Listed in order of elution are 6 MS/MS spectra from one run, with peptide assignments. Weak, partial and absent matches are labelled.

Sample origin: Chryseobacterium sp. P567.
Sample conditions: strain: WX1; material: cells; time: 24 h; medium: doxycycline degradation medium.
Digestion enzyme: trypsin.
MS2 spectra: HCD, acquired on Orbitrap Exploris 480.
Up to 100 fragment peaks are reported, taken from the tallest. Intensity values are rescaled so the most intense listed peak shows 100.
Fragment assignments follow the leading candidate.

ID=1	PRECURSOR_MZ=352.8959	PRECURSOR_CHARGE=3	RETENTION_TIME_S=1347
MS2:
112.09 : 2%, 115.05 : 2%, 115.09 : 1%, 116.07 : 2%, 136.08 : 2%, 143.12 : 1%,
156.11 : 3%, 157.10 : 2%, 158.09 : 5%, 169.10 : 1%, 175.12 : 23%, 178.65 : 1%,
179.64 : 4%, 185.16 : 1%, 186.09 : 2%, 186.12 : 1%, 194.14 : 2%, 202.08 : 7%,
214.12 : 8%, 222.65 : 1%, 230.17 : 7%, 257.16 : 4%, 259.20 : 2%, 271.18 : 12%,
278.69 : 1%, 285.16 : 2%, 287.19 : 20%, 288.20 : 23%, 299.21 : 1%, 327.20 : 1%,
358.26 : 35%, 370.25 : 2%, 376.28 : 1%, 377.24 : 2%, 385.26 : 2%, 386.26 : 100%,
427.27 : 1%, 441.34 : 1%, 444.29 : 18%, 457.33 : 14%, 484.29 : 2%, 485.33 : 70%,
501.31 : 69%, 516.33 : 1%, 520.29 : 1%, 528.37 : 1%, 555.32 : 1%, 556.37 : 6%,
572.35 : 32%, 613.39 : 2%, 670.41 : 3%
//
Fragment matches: 112.09 -> immonium R-NH3 | 115.05 -> internal GG | 157.10 -> internal GV | 158.09 -> y1-NH3 | 175.12 -> y1 | 186.09 -> internal AGG | 194.14 -> y3^2+ | 214.12 -> internal GGV | 222.65 -> y4^2+ | 230.17 -> whole tag | 259.20 -> a1 | 271.18 -> y2-NH3 | 285.16 -> internal VAGG | 287.19 -> b1 | 288.20 -> y2 | 327.20 -> internal VVAG | 358.26 -> a2 | 370.25 -> y3-NH3 | 377.24 -> y8-NH3^2+ | 386.26 -> b2 | 427.27 -> y4-NH3 | 444.29 -> y4 | 457.33 -> a3 | 484.29 -> y5-NH3 | 485.33 -> b3 | 501.31 -> y5 | 528.37 -> a4 | 555.32 -> y6-NH3 | 556.37 -> b4 | 572.35 -> y6 | 613.39 -> b5 | 670.41 -> b6
Potential peptides:
#1 (+229.16)-GVVAGGVLR (firm)
Mass error: +0.4 ppm

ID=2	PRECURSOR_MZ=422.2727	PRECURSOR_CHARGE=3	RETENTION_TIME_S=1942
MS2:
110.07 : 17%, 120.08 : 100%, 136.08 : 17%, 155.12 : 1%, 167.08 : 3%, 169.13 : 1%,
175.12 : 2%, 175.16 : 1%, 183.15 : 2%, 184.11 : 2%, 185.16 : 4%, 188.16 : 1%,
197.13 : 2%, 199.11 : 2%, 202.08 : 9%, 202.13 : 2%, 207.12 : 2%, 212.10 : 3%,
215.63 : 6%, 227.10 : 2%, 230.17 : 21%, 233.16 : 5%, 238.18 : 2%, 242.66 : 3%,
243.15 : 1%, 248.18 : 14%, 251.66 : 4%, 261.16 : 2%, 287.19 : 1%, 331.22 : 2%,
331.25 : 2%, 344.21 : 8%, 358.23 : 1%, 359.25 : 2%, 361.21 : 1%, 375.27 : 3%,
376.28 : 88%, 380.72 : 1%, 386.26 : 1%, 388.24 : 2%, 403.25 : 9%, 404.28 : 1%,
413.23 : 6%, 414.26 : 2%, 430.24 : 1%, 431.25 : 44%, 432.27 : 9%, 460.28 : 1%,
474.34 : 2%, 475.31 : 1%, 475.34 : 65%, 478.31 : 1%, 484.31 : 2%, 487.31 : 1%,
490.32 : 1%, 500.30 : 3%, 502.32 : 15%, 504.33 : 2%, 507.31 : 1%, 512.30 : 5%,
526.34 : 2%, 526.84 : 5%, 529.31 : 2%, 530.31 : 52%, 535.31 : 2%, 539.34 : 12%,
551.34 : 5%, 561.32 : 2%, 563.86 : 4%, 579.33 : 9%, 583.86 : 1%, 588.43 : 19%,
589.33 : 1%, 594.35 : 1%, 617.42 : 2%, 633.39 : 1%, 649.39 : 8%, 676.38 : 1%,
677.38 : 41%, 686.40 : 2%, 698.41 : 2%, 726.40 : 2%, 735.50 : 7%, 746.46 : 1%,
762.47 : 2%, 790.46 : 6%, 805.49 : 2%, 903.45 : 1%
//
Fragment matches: 120.08 -> immonium F | 230.17 -> whole tag | 233.16 -> internal FI-CO | 238.18 -> y2^2+ | 261.16 -> internal FI | 344.21 -> b1 | 359.25 -> y1-NH3 | 376.28 -> y1 | 403.25 -> a2 | 413.23 -> b2-H2O | 431.25 -> b2 | 475.34 -> y2 | 502.32 -> a3 | 512.30 -> b3-H2O | 530.31 -> b3 | 588.43 -> y3 | 649.39 -> a4 | 677.38 -> b4 | 735.50 -> y4 | 762.47 -> a5 | 790.46 -> b5
Potential peptides:
#1 (+229.16)-NSVFIVK(+229.16) (good)
Mass error: +0.5 ppm

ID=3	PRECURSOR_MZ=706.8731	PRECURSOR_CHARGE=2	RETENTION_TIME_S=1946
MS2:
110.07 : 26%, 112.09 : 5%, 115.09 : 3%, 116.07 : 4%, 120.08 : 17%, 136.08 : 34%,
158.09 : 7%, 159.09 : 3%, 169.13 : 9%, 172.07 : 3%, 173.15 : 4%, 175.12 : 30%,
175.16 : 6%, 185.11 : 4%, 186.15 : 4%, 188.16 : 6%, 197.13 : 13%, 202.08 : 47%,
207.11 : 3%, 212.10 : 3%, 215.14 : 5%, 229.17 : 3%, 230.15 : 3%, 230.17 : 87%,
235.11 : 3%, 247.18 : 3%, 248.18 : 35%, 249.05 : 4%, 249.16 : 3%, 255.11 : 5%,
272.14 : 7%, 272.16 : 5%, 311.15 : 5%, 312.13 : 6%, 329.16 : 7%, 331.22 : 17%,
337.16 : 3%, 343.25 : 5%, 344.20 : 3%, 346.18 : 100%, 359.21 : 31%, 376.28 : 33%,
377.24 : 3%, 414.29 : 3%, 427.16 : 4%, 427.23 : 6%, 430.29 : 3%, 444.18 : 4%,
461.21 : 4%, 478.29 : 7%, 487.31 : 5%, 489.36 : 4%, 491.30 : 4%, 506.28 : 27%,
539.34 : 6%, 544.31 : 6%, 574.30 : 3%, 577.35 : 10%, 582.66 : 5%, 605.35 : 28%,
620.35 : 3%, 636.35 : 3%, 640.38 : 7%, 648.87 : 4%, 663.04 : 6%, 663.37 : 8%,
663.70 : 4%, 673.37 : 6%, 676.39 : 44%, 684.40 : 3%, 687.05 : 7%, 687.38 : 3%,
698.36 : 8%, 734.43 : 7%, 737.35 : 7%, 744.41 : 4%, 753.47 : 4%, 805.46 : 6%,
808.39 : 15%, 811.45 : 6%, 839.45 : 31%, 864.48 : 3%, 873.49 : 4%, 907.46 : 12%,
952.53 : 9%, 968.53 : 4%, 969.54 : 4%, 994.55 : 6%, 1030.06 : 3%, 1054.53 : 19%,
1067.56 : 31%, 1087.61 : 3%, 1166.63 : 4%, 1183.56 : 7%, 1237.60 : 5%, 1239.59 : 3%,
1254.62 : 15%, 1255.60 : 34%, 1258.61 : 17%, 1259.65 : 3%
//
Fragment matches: 112.09 -> immonium R-NH3 | 120.08 -> immonium F | 136.08 -> immonium Y | 158.09 -> y1-NH3 | 172.07 -> internal GN | 175.12 -> y1 | 207.11 -> internal AY-CO | 230.17 -> whole tag | 235.11 -> internal AY | 272.14 -> y2-NH3 | 329.16 -> y3-NH3 | 331.22 -> a1 | 346.18 -> y3 | 359.21 -> b1 | 444.18 -> y4-NH3 | 461.21 -> y4 | 478.29 -> a2 | 506.28 -> b2 | 574.30 -> y5 | 577.35 -> a3 | 605.35 -> b3 | 676.39 -> b4 | 698.36 -> prec-NH3^2+ | 737.35 -> y6 | 808.39 -> y7 | 811.45 -> a5 | 839.45 -> b5 | 907.46 -> y8 | 952.53 -> b6 | 1054.53 -> y9 | 1067.56 -> b7
Potential peptides:
#1 (+229.16)-EFVAYIDGNR (firm)
Mass error: +1.3 ppm

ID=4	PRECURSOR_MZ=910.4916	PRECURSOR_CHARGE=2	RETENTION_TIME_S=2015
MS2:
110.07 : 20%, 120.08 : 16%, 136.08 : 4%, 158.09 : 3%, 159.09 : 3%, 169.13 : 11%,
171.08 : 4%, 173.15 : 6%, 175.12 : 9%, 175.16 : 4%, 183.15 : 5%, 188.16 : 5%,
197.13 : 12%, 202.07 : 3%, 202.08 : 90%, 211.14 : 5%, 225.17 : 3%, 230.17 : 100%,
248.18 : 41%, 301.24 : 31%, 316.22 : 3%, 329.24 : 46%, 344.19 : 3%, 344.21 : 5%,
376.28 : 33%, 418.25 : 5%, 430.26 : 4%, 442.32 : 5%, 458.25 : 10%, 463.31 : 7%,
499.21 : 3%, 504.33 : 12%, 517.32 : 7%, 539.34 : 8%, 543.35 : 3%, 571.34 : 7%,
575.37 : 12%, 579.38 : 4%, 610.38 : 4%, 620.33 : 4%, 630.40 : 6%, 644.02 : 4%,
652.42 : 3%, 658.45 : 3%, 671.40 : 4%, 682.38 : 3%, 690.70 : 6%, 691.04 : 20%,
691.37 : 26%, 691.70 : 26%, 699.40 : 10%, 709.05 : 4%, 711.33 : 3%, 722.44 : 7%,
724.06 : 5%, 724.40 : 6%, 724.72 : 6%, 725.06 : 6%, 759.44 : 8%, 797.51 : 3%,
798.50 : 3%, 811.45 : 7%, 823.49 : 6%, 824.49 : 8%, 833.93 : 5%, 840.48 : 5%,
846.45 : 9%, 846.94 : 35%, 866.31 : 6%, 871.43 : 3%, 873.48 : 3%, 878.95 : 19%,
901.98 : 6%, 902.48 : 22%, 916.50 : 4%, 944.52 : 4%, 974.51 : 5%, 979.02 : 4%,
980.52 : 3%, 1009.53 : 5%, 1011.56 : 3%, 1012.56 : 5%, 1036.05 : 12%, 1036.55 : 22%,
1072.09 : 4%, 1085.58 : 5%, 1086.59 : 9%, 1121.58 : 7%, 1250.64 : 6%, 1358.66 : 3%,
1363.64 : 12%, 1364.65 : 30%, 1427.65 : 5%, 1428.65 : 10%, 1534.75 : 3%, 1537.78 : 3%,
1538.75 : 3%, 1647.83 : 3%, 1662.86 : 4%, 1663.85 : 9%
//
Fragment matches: 120.08 -> immonium F | 136.08 -> immonium Y | 230.17 -> whole tag | 316.22 -> a1 | 344.21 -> b1 | 376.28 -> y1 | 430.26 -> a2 | 458.25 -> b2 | 463.31 -> y2 | 543.35 -> a3 | 571.34 -> b3 | 610.38 -> y3 | 671.40 -> a4 | 682.38 -> b4-NH3 | 699.40 -> b4 | 811.45 -> y5 | 901.98 -> prec-NH3^2+ | 974.51 -> y6 | 1009.53 -> b6 | 1121.58 -> y7
Potential peptides:
#1 (+229.16)-NNLQFYSNFSK(+229.16) (tentative)
#2 (+229.16)-NNIQFYSNFSK(+229.16) (speculative)
The sequence fits with Ile and with Leu.

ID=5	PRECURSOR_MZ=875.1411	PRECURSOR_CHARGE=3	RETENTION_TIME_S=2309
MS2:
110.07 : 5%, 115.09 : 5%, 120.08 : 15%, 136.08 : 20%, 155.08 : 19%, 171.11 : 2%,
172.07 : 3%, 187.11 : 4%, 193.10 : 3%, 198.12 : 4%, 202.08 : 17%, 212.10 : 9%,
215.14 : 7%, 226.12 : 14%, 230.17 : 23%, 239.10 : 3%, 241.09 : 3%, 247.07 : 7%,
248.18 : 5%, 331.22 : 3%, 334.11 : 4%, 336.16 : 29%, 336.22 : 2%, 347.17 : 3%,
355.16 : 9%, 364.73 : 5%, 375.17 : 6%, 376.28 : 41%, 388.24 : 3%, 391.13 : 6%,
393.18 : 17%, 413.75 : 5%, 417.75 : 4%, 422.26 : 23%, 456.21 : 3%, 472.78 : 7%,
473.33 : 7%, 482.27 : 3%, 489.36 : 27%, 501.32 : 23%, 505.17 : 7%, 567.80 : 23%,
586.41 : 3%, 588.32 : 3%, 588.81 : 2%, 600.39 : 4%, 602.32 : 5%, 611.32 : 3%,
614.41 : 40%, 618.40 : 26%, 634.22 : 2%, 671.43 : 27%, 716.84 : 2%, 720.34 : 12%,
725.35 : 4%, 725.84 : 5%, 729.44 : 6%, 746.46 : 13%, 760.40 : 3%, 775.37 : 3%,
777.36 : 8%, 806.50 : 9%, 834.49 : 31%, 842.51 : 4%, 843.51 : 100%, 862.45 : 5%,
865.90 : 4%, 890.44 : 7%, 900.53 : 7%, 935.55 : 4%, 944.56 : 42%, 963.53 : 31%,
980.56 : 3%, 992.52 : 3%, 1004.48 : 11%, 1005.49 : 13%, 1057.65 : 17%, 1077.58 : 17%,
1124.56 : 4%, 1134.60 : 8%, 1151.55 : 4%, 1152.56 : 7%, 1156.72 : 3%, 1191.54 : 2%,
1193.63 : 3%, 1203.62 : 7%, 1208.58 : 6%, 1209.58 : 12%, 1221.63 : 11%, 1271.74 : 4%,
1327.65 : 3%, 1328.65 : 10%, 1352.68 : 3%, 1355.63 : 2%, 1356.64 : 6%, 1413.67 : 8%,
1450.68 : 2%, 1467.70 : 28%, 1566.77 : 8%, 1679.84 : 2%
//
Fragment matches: 136.08 -> immonium Y | 171.11 -> internal GL | 172.07 -> internal NG | 198.12 -> internal PQ-CO | 215.14 -> internal IT | 226.12 -> internal PQ | 230.17 -> whole tag | 247.07 -> internal MD | 331.22 -> b1 | 334.11 -> internal SMD | 355.16 -> internal PQE | 364.73 -> y4-H2O^2+ | 376.28 -> y1 | 388.24 -> b2 | 391.13 -> internal GSMD | 413.75 -> y5-NH3^2+ | 422.26 -> y5^2+ | 456.21 -> internal TPQE | 472.78 -> y6^2+ | 473.33 -> a3 | 489.36 -> y2 | 501.32 -> b3 | 586.41 -> a4 | 600.39 -> y3-H2O | 614.41 -> b4 | 618.40 -> y3 | 671.43 -> b5 | 729.44 -> y4-NH3 | 746.46 -> y4 | 806.50 -> a6 | 834.49 -> b6 | 843.51 -> y5 | 935.55 -> a7 | 944.56 -> y6 | 963.53 -> b7 | 1057.65 -> y7 | 1077.58 -> b8 | 1134.60 -> b9 | 1156.72 -> y8 | 1193.63 -> a10 | 1203.62 -> b10-H2O | 1221.63 -> b10 | 1271.74 -> y9 | 1352.68 -> b11 | 1450.68 -> b12-NH3 | 1467.70 -> b12 | 1566.77 -> b13 | 1679.84 -> b14
Potential peptides:
#1 (+229.16)-TGLIGYENGSMDVITPQEIK(+229.16) (firm)
Mass error: +1.3 ppm

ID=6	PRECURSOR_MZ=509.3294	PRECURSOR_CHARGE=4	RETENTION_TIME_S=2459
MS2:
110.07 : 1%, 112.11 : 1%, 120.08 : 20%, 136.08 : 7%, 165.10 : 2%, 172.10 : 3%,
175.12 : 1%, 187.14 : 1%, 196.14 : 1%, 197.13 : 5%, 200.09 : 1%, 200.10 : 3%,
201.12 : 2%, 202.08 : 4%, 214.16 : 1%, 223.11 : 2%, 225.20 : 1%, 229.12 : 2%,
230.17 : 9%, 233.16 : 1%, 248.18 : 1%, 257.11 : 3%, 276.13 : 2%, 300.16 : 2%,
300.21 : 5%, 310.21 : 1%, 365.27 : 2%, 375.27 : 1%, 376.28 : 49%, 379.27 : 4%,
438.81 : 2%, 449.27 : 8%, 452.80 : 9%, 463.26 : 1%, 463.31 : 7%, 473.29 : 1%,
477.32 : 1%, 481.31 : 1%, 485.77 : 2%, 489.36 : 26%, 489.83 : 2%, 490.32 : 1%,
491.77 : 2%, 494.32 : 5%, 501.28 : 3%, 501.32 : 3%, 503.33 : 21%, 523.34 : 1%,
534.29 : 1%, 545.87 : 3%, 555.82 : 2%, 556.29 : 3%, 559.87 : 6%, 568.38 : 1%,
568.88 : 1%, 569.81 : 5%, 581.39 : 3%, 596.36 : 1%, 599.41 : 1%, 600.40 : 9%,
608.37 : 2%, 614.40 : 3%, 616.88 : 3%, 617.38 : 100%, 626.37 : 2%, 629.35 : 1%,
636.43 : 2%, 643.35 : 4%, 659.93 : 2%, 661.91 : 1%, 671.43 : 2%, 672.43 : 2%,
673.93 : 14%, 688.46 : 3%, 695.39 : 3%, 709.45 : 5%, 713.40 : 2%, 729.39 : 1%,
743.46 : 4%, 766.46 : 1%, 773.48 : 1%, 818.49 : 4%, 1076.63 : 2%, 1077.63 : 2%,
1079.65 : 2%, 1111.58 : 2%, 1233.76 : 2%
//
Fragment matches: 120.08 -> immonium F | 200.10 -> internal AQ | 201.12 -> internal ID-CO | 229.12 -> internal ID | 230.17 -> whole tag | 300.16 -> internal DLA | 376.28 -> y1 | 379.27 -> b3^2+ | 452.80 -> b4^2+ | 489.36 -> y2 | 494.32 -> b5-H2O^2+ | 503.33 -> b5^2+ | 559.87 -> b6^2+ | 599.41 -> y3-H2O | 600.40 -> y3-NH3 | 617.38 -> b7^2+ | 671.43 -> y4-NH3 | 673.93 -> b8^2+ | 688.46 -> y4 | 709.45 -> b9^2+ | 773.48 -> b10^2+ | 1233.76 -> b7
Potential peptides:
#1 (+229.16)-K(+229.16)GIFTIDLAQIK(+229.16) (firm)
Mass error: +1.4 ppm